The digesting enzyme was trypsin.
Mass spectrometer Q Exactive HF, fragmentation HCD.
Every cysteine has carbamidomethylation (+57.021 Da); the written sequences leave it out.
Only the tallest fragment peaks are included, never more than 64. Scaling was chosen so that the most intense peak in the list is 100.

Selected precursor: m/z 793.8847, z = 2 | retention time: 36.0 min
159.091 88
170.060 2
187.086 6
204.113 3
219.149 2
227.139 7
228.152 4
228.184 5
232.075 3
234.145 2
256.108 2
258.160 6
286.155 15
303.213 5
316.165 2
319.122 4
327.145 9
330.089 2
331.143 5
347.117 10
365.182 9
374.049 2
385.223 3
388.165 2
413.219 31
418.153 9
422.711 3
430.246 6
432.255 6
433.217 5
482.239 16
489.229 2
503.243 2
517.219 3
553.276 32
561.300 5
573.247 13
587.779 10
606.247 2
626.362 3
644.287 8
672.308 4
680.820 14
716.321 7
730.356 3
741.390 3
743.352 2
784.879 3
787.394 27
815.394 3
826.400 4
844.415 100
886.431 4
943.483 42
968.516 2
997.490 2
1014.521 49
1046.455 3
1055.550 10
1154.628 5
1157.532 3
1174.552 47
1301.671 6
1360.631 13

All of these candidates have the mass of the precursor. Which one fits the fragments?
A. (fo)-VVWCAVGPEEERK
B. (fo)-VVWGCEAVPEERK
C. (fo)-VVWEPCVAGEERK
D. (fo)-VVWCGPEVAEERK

Select A ((fo)-VVWCAVGPEEERK).

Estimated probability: 0.90
Matched peaks:
159.091 → W immonium
227.139 → b2
232.075 → internal CA
258.160 → internal VW-CO
286.155 → internal VW
303.213 → y2
319.122 → internal WC-CO
331.143 → internal CAV
347.117 → internal WC
385.223 → a3
388.165 → internal CAVG
413.219 → b3
418.153 → internal WCA
422.711 → y7^2
432.255 → y3
517.219 → internal VWCA
561.300 → y4
573.247 → b4
587.779 → y10^2
644.287 → b5
672.308 → y11-NH3^2
680.820 → y11^2
730.356 → y12^2
743.352 → b6
784.879 → prec-H2O^2
787.394 → y6
826.400 → y7-H2O
844.415 → y7
943.483 → y8
997.490 → y9-NH3
1014.521 → y9
1157.532 → y10-NH3
1174.552 → y10
1360.631 → y11